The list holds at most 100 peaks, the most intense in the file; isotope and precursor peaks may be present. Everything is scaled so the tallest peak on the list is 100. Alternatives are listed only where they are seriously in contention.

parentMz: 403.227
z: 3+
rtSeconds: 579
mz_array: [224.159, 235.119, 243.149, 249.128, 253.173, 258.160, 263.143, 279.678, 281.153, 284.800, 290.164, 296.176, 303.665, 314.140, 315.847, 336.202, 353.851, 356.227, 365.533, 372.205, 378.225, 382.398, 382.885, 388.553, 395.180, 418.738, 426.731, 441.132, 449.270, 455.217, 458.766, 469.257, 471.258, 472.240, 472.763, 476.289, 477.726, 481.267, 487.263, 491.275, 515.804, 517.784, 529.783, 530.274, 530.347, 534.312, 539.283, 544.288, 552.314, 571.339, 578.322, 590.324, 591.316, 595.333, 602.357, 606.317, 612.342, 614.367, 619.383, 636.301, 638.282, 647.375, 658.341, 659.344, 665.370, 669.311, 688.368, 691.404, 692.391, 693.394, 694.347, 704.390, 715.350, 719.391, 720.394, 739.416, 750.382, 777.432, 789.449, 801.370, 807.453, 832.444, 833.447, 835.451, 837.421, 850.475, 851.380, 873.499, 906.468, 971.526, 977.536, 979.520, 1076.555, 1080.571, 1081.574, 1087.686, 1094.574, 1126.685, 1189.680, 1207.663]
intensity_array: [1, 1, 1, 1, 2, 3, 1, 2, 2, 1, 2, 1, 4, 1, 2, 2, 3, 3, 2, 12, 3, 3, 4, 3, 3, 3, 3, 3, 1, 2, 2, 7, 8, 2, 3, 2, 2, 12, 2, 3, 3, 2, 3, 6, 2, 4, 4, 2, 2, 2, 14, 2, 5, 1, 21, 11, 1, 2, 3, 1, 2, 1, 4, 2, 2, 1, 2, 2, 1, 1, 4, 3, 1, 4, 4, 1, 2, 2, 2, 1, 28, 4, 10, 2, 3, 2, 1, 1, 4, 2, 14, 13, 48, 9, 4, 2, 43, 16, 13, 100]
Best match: TRNPHLNKDL
Probability correct: 99%
Mods: none
Formula: C51H86N18O16
Calculated monoisotopic mass: 1206.6469 Da
Share of listed intensity explained: 49%
Bonds covered: 8 of 9
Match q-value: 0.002
Protein: NADP-dependent malic enzyme (ME1, P48163)
Taxon: Homo sapiens
Neutral mass: 1206.659 Da
Residues the ladder does not order: T1-R2
Annotated peaks: b2 = 258.160; b5++ = 303.665; internal-LNK = 356.227; b3 = 372.205; y7++ = 418.738; b4 = 469.257; y4-H2O = 471.258; y4-NH3 = 472.240; b8-NH3++ = 472.763; b8++ = 481.267; b9-H2O++ = 529.783; b9-NH3++ = 530.274; a5 = 578.322; y5 = 602.357; b5 = 606.317; a6 = 691.404; b6 = 719.391; b6 isotope = 720.394; y6 = 739.416; b7 = 833.447; b9 = 1076.555; p = 1207.663

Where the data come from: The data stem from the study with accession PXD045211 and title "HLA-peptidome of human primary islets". Species: Homo sapiens. Experimental condition: material: pancreatic islets; clinical group: non-diabetic donor; treatment: none (untreated); extract: HLA class I-bound peptides (W6/32 immunoprecipitation). Data were acquired on peptides that had not been treated with a protease. Instrument used: timsTOF SCP.